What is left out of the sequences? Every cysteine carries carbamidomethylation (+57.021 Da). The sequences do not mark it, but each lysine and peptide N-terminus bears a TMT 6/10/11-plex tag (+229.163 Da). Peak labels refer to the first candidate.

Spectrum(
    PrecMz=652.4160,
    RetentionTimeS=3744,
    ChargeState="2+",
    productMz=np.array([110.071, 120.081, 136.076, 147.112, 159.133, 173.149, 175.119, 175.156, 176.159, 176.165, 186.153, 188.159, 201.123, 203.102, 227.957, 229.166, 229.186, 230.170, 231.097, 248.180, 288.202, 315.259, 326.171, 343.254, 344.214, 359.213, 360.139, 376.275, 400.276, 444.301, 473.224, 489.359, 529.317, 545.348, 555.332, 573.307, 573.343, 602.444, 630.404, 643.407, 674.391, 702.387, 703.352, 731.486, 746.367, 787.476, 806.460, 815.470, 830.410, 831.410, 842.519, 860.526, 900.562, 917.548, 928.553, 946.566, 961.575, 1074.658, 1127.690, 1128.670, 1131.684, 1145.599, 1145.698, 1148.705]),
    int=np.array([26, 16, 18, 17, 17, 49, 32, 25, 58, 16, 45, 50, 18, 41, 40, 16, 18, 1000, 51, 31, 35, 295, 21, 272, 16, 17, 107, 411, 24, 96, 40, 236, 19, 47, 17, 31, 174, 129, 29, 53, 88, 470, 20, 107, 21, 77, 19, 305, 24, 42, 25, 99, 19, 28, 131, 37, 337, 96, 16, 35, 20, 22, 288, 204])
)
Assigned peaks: y1 376.275, y2 489.359, y3 602.444, y4 731.486, y5 860.526, y6 961.575, b1 343.254, b2 444.301, b3 573.343, b4 702.387, b5 815.470, b6 928.553, y5-18 842.519, b3-18 555.332, a1 315.259, a3 545.348, a4 674.391, a5 787.476, a6 900.562, prec-18(2+) 643.407, int. TE-28 203.102, int. TE 231.097, int. TEE 360.139, int. TEEI 473.224, cleaved tag 230.170
Match: ITEEIIK
Assignment confidence: good
Modifications: only the fixed ones
Precursor error: +0.8 ppm
Observed mass: 1302.817 Da
Residues the ladder does not order: none

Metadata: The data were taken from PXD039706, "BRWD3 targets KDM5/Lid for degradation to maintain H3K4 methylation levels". The sample derives from Drosophila melanogaster. 18-24 h embryos lysed in NP40 buffer; anti-HA magnetic bead IP; methanol/chloroform precipitation, trypsin digestion, TMT10plex labelling, pooled; MudPIT (C18/SCX) nanoLC-MS/MS with data-dependent HCD on Orbitrap. Sample details: material: embryos; time: 18-24 h after egg laying; extract: anti-HA immunoprecipitation; mixed conditions: BRWD3-HA IP and Oregon-R control IP, 3 replicates each. Cleavage enzyme: trypsin. Measured on Orbitrap Fusion (HCD).